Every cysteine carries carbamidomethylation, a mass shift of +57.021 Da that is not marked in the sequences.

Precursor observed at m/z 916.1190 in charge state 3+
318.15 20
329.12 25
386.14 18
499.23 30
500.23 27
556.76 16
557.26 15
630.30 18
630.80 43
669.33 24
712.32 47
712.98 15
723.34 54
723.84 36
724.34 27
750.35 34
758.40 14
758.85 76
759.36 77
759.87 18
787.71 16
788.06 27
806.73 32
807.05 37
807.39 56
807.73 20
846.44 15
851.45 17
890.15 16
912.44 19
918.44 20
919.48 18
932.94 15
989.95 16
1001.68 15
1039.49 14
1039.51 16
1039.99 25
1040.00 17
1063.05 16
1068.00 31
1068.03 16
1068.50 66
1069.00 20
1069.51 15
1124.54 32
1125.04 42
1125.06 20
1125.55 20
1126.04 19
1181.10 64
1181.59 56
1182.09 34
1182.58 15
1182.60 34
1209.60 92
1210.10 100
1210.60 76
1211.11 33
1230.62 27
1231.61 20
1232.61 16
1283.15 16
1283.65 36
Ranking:
1. AGHNPIHSLNAFWAPYSDVGLLGFY (near certain, 99%)
Modified residues: none | Calculated mass: 2745.3340 Da | Error: +0.4 ppm | Intensity explained: 39% | Cleavages seen: 13 of 24 | From protein: Ubiquinol-cytochrome-c reductase complex core protein I, mitochondrial (P43264) | Observed mass: 2745.335 Da | Stretches of unproven order: A1-A11, Y16-S17
Fragment ions: y2+ (329.12), y3+ (386.14), y4+ (499.23), b11++ (556.76), b12++ (630.80), y6+ (669.33), b13++ (723.34), b14++ (759.36), b22+++ (788.06), b15++ (807.39), b17++ (932.94), b18++ (989.95), b19++ (1039.99), b20++ (1068.50), b21++ (1125.04), b22++ (1181.10), b23++ (1210.10), y11+ (1230.62), y11+ M+1 (1231.61), b24++ (1283.15)

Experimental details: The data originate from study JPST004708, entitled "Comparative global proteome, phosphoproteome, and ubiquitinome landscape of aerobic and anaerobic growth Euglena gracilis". The analysed material came from Euglena gracilis. Cleaved with trypsin. Fragment masses are of low resolution, good to about 0.5 m/z.